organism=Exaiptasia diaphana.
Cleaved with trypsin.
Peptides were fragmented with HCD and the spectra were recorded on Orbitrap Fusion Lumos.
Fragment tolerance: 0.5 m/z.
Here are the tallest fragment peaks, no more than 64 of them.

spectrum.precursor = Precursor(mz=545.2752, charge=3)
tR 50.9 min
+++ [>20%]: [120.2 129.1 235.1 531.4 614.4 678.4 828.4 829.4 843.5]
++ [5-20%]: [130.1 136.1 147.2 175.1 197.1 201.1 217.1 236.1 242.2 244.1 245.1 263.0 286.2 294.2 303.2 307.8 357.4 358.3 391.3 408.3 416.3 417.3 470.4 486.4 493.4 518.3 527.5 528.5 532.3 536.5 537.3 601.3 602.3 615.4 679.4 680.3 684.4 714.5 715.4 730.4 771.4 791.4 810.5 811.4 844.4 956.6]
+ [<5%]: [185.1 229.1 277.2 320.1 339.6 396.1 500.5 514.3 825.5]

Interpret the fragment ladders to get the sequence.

The precursor ion at m/z 545.2752 carries charge 3+, so its neutral mass is 1632.804 Da.

y-ion series, C-terminus onward, starting at 19.018 (water plus a proton):
y1 175.1: +156.1 = R
y2 303.2: +128.1 = K/Q
y3 416.3: +113.1 = L/I
y4 531.4: +115.1 = D
y5 678.4: +147.0 = a mass that would fit F, or M(+15.99)
y6 791.4: +113.0 = L/I
From the last y ion to the intact peptide (MH+): 842.4 = residues not identified by this step

The b series is read from the N-terminus and starts from a proton (1.007):
b2 242.2: +241.2 = tentatively K/Q + L/I, order unknown
b3 357.4: +115.2 = D
b4 470.4: +113.0 = L/I
b6 714.5: +244.1 = tentatively D + E, or F + P, or L/I + M, or M(+15.99) + P, order unknown
b7 843.5: +129.0 = E
b8 956.6: +113.1 = L/I

Reading, N- to C-terminus: (241.2 Da)DL(244.1 Da)EL(147.0 Da)DL(K/Q)R (unresolved stretches are given as masses). L stands for leucine or isoleucine, which have the same mass.

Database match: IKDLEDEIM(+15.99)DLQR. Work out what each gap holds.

Gap 241.2 -> IK (241.179)
Gap 244.1 -> ED (244.070)
Gap 147.0 -> M(+15.99) (147.035)
The peptide's calculated mass is 1632.803 Da.

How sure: 99%
What each peak is: 175.1: y1, 242.2: b2, 286.2: y2-NH3, 303.2: y2, 357.4: b3, 416.3: y3, 417.3: y3 isotope, 470.4: b4, 514.3: y4-NH3, 518.3: y8^2, 531.4: y4, 532.3: y4 isotope, 678.4: y5, 679.4: y5 isotope, 714.5: b6, 715.4: b6 isotope, 730.4: b12^2, 791.4: y6, 825.5: b7-H2O, 843.5: b7, 844.4: b7 isotope, 956.6: b8